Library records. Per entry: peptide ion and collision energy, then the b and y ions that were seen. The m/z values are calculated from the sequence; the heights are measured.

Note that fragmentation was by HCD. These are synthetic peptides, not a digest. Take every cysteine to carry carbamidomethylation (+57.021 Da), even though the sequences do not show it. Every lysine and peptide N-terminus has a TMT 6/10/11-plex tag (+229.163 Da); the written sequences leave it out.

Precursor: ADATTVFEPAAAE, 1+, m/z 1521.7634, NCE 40
148.060 (0.03) <y1>
219.098 (0.03) <y2>
290.135 (0.01) <y3>
301.207 (0.20) <b1>
416.234 (1.00) <b2>
458.225 (0.01) <y5>
487.271 (0.43) <b3>
588.319 (0.53) <b4>
689.367 (0.57) <b5>
788.435 (0.19) <b6>
935.504 (0.07) <b7>
1064.546 (0.01) <b8>

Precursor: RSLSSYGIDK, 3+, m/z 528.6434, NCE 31
376.276 (0.55) <y1>
380.729 (0.18) <b5++>
462.261 (0.27) <b6++>
490.772 (0.36) <b7++>
491.303 (1.00) <y2>
547.314 (0.27) <b8++>
604.387 (0.18) <y3>
604.827 (0.45) <b9++>
661.408 (0.64) <y4>
980.536 (0.27) <b7>

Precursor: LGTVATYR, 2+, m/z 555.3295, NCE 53
175.119 (1.00) <y1>
338.182 (0.15) <y2>
343.254 (0.31) <b1>
400.276 (0.41) <b2>
439.230 (0.05) <y3>
501.323 (0.98) <b3>
510.267 (0.05) <y4>
600.392 (0.40) <b4>
609.336 (0.03) <y5>
671.429 (0.15) <b5>
710.383 (0.02) <y6>
767.405 (0.04) <y7>

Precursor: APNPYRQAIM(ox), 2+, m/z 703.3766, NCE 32
166.053 (0.12) <y1>
279.137 (0.07) <y2>
301.207 (1.00) <b1>
398.260 (0.03) <b2>
464.764 (0.22) <b6++>
478.233 (0.01) <y4>
512.303 (0.35) <b3>
528.793 (0.11) <b7++>
553.277 (0.03) <y9++>
564.312 (0.43) <b8++>
609.356 (0.02) <b4>
620.854 (0.77) <b9++>
634.334 (0.02) <y5>
772.419 (0.13) <b5>
797.397 (0.01) <y6>
894.450 (0.14) <y7>
928.520 (0.03) <b6>
1008.493 (0.04) <y8>
1056.579 (0.03) <b7>
1105.546 (0.55) <y9>
1127.616 (0.05) <b8>
1240.700 (0.03) <b9>

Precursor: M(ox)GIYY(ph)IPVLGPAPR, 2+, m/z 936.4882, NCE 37
175.119 (0.22) <y1>
272.172 (0.67) <y2>
343.209 (0.06) <y3>
377.206 (0.25) <b1>
434.227 (0.19) <b2>
440.262 (0.47) <y4>
497.283 (1.00) <y5>
547.311 (0.20) <b3>
610.367 (0.98) <y6>
709.436 (0.07) <y7>
710.374 (0.13) <b4>
806.488 (1.00) <y8>
919.572 (0.21) <y9>
953.404 (0.18) <b5>
1066.488 (0.19) <b6>
1162.602 (0.15) <y10>
1262.609 (0.04) <b8>
1325.665 (0.30) <y11>
1438.749 (0.08) <y12>
1495.771 (0.30) <y13>

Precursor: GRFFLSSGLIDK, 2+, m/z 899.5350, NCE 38
287.192 (0.03) <b1>
376.276 (1.00) <y1>
443.293 (0.12) <b2>
491.303 (0.18) <y2>
541.303 (0.03) <b8++>
590.361 (0.01) <b3>
597.845 (0.03) <b9++>
604.387 (0.07) <y3>
711.901 (0.09) <b11++>
717.471 (0.03) <y4>
737.430 (0.02) <b4>
774.492 (0.06) <y5>
850.514 (0.04) <b5>
861.524 (0.05) <y6>
948.556 (0.06) <y7>
1061.640 (0.04) <y8>
1081.599 (0.03) <b8>
1194.683 (0.03) <b9>
1307.767 (0.03) <b10>
1355.777 (0.02) <y10>
1422.794 (0.33) <b11>

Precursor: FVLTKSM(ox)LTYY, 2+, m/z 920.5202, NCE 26
345.145 (0.04) <y2>
377.239 (0.19) <b1>
476.307 (0.20) <b2>
524.352 (0.11) <b5++>
567.868 (0.07) <b6++>
589.391 (0.17) <b3>
641.386 (0.18) <b7++>
690.439 (0.08) <b4>
697.928 (0.42) <b8++>
748.452 (0.87) <b9++>
829.983 (1.00) <b10++>
1047.697 (0.08) <b5>
1134.729 (0.04) <b6>
1150.602 (0.05) <y7>
1251.649 (0.12) <y8>
1364.733 (0.15) <y9>
1463.802 (0.11) <y10>

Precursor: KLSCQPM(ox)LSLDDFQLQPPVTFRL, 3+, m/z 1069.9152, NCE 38
288.203 (0.03) <y2>
294.218 (0.02) <b1++>
350.760 (0.01) <b2++>
366.724 (0.04) <y6++>
394.276 (0.05) <b3++>
415.250 (0.08) <y7++>
435.271 (0.05) <y3>
474.291 (0.10) <b4++>
536.319 (0.13) <y4>
538.320 (0.70) <b5++>
586.847 (0.12) <b6++>
587.428 (0.14) <b1>
635.388 (0.03) <y5>
660.364 (0.29) <b7++>
700.512 (0.07) <b2>
716.906 (0.11) <b8++>
732.440 (0.21) <y6>
760.422 (0.09) <b9++>
787.544 (0.05) <b3>
816.965 (0.04) <b10++>
829.493 (1.00) <y7>
874.478 (0.07) <b11++>
931.991 (0.10) <b12++>
947.575 (0.10) <b4>
957.552 (0.20) <y8>
1005.526 (0.03) <b13++>
1070.636 (0.26) <y9>
1075.633 (0.28) <b5>
1198.694 (0.08) <y10>
1319.722 (0.03) <b7>
1345.763 (0.09) <y11>
1460.790 (0.05) <y12>
1575.817 (0.04) <y13>
1775.933 (0.01) <y15>

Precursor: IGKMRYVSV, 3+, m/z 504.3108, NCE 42
118.086 (0.22) <y1>
205.118 (0.57) <y2>
343.254 (0.29) <b1>
379.270 (1.00) <b3++>
400.276 (0.06) <b2>
444.791 (0.61) <b4++>
522.841 (0.08) <b5++>
556.328 (0.04) <y7++>
584.839 (0.33) <y8++>
604.373 (0.08) <b6++>
623.351 (0.06) <y5>
653.907 (0.04) <b7++>
754.392 (0.08) <y6>
1168.671 (0.04) <y8>

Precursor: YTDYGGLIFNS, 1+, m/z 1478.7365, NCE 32
393.234 (0.16) <b1>
494.281 (0.09) <b2>
609.308 (0.79) <b3>
772.371 (0.27) <b4>
829.393 (0.22) <b5>
886.414 (0.64) <b6>
999.498 (1.00) <b7>
1112.583 (0.57) <b8>
1259.651 (0.20) <b9>
1373.694 (0.15) <b10>

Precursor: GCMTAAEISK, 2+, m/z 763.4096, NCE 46
287.192 (0.50) <b1>
376.276 (0.37) <y1>
447.222 (1.00) <b2>
463.308 (0.52) <y2>
576.392 (0.26) <y3>
578.263 (0.56) <b3>
679.310 (0.86) <b4>
705.434 (0.13) <y4>
750.348 (0.77) <b5>
776.472 (0.13) <y5>
821.385 (0.60) <b6>
847.509 (0.08) <y6>
948.556 (0.04) <y7>
950.427 (0.47) <b7>

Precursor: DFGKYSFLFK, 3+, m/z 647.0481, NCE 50
345.197 (1.00) <b1>
376.276 (0.54) <y1>
453.776 (0.14) <b4++>
492.266 (0.17) <b2>
523.344 (0.37) <y2>
535.308 (0.07) <b5++>
549.287 (0.25) <b3>
578.824 (0.19) <b6++>
636.428 (0.15) <y3>
652.358 (0.04) <b7++>
724.439 (0.04) <y8++>
783.497 (0.05) <y4>
870.529 (0.06) <y5>
1033.592 (0.04) <y6>